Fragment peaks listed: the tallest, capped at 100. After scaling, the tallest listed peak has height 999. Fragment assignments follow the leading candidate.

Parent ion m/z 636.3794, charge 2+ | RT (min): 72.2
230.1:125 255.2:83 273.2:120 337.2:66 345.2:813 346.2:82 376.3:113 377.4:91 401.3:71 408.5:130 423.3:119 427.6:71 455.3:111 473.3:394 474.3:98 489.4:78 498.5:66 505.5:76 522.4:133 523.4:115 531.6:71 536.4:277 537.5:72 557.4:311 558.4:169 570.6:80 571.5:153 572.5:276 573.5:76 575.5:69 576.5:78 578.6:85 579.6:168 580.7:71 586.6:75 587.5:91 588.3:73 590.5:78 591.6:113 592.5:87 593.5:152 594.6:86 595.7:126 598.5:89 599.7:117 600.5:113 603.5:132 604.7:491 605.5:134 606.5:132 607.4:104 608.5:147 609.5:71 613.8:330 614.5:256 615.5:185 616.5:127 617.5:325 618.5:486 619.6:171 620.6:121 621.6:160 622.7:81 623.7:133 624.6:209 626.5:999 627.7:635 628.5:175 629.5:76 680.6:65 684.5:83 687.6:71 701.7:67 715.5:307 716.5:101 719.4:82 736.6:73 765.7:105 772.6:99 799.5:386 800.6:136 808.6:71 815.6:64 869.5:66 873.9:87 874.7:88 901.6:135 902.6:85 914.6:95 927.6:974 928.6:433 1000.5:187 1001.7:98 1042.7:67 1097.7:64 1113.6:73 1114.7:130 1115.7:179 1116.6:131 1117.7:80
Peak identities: 927.6 y8, 571.5 b3 +[+229.1629]-N[+0.9840]IL, 684.5 b4 +L, 1097.7 b8, 345.2 y3 or b1, 928.6 y8 M+1
First choice: [+229.1629]-N[+0.9840]ILLNEGIR 25% or something else 75%

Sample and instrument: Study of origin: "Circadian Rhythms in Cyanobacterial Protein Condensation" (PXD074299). The sample was sourced from Synechococcus elongatus PCC 7942 = FACHB-805. Sample conditions: strain: PCC 7942; time: dawn; extract: soluble supernatant fraction. Proteins were proteolysed with trypsin. How were the spectra acquired? On Orbitrap Fusion Lumos, using CID. Fragment m/z values are accurate only to about 0.5.